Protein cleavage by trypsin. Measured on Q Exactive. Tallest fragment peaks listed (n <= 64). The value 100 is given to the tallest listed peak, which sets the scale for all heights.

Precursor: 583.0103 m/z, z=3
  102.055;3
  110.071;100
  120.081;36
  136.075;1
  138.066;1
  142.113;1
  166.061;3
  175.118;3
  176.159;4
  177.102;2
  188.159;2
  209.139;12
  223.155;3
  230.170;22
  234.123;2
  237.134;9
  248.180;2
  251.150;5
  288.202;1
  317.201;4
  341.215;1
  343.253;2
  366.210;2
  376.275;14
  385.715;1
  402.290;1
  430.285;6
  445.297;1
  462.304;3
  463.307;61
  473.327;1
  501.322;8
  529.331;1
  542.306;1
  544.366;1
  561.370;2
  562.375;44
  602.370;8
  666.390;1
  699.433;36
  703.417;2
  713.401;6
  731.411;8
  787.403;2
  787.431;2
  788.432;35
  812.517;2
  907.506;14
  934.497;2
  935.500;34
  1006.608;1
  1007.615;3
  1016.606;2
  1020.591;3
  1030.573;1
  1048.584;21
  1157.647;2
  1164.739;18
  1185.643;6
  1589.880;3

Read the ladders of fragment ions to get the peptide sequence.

Neutral mass 1746.009 Da (precursor m/z 583.0103, 3+).

y ladder from the C-terminus, baseline water + proton = 19.018:
y1 376.275: +357.257 = K(+229.16)
y2 463.307: +87.032 = S
y3 562.375: +99.068 = V
y4 699.433: +137.058 = H
y5 812.517: +113.084 = L/I
y7 1016.606: +204.089 = perhaps F + G (order unknown)
From the last y ion to the intact peptide (MH+): 730.41 = a gap (residues unknown)

Reading the b ions from the N-terminus, with a proton (1.007) as the start:
b1 317.201: +316.194 = S with the terminal +229.16
b2 430.285: +113.084 = L/I
b3 501.322: +71.037 = A
b4 602.370: +101.048 = T
b5 731.411: +129.041 = E
b6 788.432: +57.021 = G
b7 935.500: +147.068 = F
b8 1048.584: +113.084 = L/I
b9 1185.643: +137.059 = H
The whole peptide (MH+ - H2O) lies 543.36 above the last b ion, matching a gap (residues unknown)

[TMT6plex]-SIATEGFLHVSK[TMT6plex] is the matched peptide, and its calculated mass is 1746.008 Da. The masses do not tell L from I, so that choice is not read from the ladders.

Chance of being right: 0.99
Peak identities: 102.06 Imm-E, 110.07 Imm-H, 120.08 Imm-F, 209.14 int(HV-CO), 223.16 y2-H2O²⁺, 230.17 tag ion, 237.13 int(HV), 251.15 int(LH), 317.20 b1, 341.22 y4-H2O²⁺, 376.28 y1, 402.29 a2, 430.29 b2, 445.30 y2-H2O, 463.31 y2, 473.33 a3, 501.32 b3, 544.37 y3-H2O, 562.38 y3, 602.37 b4, 699.43 y4, 703.42 a5, 713.40 b5-H2O, 731.41 b5, 788.43 b6, 812.52 y5, 907.51 a7, 935.50 b7, 1016.61 y7, 1020.59 a8, 1030.57 b8-H2O, 1048.58 b8, 1157.65 a9, 1185.64 b9